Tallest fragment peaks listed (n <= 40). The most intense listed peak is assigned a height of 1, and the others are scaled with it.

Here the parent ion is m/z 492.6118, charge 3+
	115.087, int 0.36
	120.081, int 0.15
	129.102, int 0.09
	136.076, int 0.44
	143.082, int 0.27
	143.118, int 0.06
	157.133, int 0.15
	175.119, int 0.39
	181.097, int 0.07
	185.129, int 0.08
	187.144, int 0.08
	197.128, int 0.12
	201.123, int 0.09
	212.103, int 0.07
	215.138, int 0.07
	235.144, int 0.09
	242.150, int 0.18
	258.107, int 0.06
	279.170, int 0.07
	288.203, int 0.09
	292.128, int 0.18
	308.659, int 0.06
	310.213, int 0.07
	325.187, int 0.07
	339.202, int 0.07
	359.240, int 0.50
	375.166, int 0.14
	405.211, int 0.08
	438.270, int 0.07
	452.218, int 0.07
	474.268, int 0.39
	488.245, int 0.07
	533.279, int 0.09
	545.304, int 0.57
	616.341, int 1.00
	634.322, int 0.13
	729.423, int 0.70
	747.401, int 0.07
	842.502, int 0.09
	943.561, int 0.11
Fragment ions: {"175.119": "y1 +R", "288.203": "y2 +L", "359.240": "y3 +A", "474.268": "y4 +D", "545.304": "y5 +A", "616.341": "y6 +A", "729.423": "y7 +L", "842.502": "y8 +L", "943.561": "y9 +T", "143.082": "b2 +AA", "242.150": "b3 +V", "405.211": "b4 +Y", "634.322": "b6 +QT", "747.401": "b7 +L", "115.087": "a2", "157.133": "internal LA-CO", "185.129": "internal LA", "187.144": "internal TL-CO", "197.128": "internal TL-H2O", "215.138": "internal TL", "258.107": "internal AAD", "292.128": "internal YQ", "136.076": "imm(Y)"}
What it could be:
  AAVYQTLLAADALR [99%]
Chemical formula: C66H110N18O20; Calculated mass: 1474.8144 Da; Mass error: -0.5 ppm; Share of listed intensity explained: 81%; Stretches of unproven order: none

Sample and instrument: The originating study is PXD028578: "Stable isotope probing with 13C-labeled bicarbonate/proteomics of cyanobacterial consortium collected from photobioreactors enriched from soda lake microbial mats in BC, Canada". Origin (species): Phormidium sp. OSCR. Sample conditions: material: cell pellet; treatment: 13C-bicarbonate (2% 13C); setting: stirred photobioreactor, 16:8 h light:dark. Enzyme: trypsin. Spectra were acquired by HCD fragmentation; the instrument was Q Exactive.